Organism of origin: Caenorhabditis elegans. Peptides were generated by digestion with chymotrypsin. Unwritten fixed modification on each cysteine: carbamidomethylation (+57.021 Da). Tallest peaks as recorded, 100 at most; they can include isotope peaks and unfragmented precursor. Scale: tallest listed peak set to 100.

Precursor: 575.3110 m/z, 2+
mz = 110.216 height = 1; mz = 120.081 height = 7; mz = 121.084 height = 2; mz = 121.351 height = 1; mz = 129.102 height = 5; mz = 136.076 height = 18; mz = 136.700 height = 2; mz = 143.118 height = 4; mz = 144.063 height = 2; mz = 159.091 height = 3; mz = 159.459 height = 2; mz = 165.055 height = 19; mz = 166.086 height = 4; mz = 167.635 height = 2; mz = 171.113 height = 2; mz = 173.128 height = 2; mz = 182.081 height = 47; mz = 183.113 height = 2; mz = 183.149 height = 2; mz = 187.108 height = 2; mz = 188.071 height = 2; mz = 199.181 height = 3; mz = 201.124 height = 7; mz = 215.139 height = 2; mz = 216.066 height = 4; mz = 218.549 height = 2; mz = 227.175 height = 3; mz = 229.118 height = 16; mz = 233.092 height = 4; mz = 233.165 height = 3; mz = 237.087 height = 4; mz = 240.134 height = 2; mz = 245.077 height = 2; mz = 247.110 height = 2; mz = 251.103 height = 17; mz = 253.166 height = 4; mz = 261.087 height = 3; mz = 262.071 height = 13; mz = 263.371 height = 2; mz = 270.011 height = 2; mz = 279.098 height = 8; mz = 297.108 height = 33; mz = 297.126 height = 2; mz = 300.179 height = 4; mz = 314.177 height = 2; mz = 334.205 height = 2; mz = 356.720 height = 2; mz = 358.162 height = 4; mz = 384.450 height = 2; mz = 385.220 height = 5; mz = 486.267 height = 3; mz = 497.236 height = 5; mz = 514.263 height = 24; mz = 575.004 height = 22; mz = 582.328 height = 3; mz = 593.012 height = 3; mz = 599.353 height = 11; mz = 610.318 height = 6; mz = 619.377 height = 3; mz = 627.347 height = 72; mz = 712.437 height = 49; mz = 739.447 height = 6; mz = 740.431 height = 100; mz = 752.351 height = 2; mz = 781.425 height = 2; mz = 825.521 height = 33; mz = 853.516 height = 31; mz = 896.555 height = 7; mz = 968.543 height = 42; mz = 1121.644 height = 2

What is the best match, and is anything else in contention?
LRDELIIDY
Probability correct: 0.99

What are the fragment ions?
Y immonium 136.08; y1 182.08; internal-LI-CO 199.18; internal-ID-CO 201.12; internal-LI 227.18; internal-ID 229.12; internal-DE 245.08; b2-NH3 253.17; y2-H2O 279.10; y2 297.11; b5(2+) 314.18; internal-DEL 358.16; b3 385.22; a4 486.27; b4-NH3 497.24; b4 514.26; a5 599.35; b5-NH3 610.32; b5 627.35; a6 712.44; b6 740.43; a7 825.52; b7 853.52; b8 968.54